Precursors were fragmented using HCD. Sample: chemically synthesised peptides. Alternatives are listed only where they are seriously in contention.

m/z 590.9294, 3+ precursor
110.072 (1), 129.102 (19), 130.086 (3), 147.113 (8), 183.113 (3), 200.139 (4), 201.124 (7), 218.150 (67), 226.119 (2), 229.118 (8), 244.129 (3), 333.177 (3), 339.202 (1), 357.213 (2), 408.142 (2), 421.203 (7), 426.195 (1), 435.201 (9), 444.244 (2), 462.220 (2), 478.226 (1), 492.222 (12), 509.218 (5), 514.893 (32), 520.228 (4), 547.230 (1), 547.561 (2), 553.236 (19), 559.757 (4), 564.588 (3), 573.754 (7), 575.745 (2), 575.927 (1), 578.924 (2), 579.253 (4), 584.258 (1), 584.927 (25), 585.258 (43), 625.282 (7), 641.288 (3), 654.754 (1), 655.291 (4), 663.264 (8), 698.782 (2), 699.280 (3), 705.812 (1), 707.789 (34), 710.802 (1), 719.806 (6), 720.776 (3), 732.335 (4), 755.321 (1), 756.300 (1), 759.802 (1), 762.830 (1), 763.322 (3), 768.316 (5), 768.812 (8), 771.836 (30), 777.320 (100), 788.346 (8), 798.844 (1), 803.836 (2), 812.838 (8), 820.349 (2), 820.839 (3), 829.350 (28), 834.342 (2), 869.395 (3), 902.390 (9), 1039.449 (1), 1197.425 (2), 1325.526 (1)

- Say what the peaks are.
  147.113,y1
218.150,y2
333.177,y3
462.220,y4
625.282,y5
788.346,y6
902.390,y7
1039.449,y8
520.228,y8 2+
584.258,y9 2+
707.789,y11 2+
771.836,y12 2+
514.893,y12 3+
829.350,y13 2+
553.236,y13 3+
229.118,b2
357.213,b3
444.244,b4
732.335,b6
869.395,b7
435.201,b7 2+
492.222,b8 2+
573.754,b9 2+
655.291,b10 2+
719.806,b11 2+
777.320,b12 2+
812.838,b13 2+
129.102,y1-H2O
130.086,y1-NH3
200.139,y2-H2O
575.745,y9-NH3 2+
698.782,y11-H2O 2+
699.280,y11-NH3 2+
762.830,y12-H2O 2+
763.322,y12-NH3 2+
820.349,y13-H2O 2+
820.839,y13-NH3 2+
339.202,b3-H2O
426.195,b7-H2O 2+
710.802,b11-H2O 2+
768.316,b12-H2O 2+
768.812,b12-NH3 2+
803.836,b13-H2O 2+
201.124,a2
584.927,precursor-H2O 3+
585.258,precursor-NH3 3+
244.129,int. DK
408.142,int. YED
110.072,imm. H

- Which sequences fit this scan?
  LDKSC[+57.0215]QHNYYEDAK
Posterior probability: 99%
Lower-ranked matches: none in contention